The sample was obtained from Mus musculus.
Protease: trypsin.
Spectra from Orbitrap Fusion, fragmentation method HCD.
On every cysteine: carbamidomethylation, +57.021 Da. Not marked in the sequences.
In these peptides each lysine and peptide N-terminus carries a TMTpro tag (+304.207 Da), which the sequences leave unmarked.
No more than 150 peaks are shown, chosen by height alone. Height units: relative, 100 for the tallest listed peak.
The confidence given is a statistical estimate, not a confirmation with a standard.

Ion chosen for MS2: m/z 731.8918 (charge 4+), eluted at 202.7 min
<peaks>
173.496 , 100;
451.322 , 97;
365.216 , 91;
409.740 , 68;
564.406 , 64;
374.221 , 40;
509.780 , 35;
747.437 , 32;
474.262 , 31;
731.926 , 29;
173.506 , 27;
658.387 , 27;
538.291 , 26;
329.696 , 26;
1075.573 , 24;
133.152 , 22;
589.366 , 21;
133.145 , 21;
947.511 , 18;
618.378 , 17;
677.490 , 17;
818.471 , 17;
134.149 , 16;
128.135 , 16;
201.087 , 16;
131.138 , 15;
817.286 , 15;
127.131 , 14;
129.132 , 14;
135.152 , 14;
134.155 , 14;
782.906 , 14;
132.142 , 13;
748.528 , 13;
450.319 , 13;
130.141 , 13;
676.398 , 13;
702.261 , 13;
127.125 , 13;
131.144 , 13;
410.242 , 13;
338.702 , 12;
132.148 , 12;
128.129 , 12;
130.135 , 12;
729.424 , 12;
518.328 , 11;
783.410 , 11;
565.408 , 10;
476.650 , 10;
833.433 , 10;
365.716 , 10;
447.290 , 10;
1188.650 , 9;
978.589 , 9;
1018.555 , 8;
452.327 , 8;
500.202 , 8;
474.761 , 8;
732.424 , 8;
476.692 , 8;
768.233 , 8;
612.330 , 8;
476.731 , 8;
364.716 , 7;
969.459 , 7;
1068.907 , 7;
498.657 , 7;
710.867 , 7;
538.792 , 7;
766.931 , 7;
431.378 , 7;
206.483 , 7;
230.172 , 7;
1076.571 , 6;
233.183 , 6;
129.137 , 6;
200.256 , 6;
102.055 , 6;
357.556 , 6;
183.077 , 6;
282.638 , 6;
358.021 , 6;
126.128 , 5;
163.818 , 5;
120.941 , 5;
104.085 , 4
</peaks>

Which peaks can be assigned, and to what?
102.055: E immonium
126.128: tag reporter
127.125: tag reporter
127.131: tag reporter
128.129: tag reporter
128.135: tag reporter
129.132: tag reporter
129.137: tag reporter
130.135: tag reporter
130.141: tag reporter
131.138: tag reporter
131.144: tag reporter
132.142: tag reporter
132.148: tag reporter
133.145: tag reporter
133.152: tag reporter
134.149: tag reporter
134.155: tag reporter
135.152: tag reporter
447.290: b2
451.322: y1
452.327: y1 13C
500.202: internal PGTED
518.328: b3
564.406: y2
565.408: y2 13C
589.366: b4
658.387: b5-H2O
676.398: b5
677.490: y3
729.424: b6-H2O
747.437: b6
748.528: y4
782.906: y12^2
783.410: y12^2 13C
818.471: b7
833.433: y13^2
947.511: b8
978.589: y6
1018.555: b9
1075.573: b10
1076.571: b10 13C
1188.650: b11

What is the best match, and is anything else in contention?
AAAASAAEAGIATPGTEDSDDALLK
How sure: 99%
Runners-up: nothing close

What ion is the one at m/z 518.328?
m/z 518.328, ion b3, the first 3 residues (AAA), charge 1+.

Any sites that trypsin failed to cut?
The peptide contains none.

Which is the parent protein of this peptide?
26S proteasome non-ATPase regulatory subunit 4 (Psmd4, O35226), residues 238 to 262.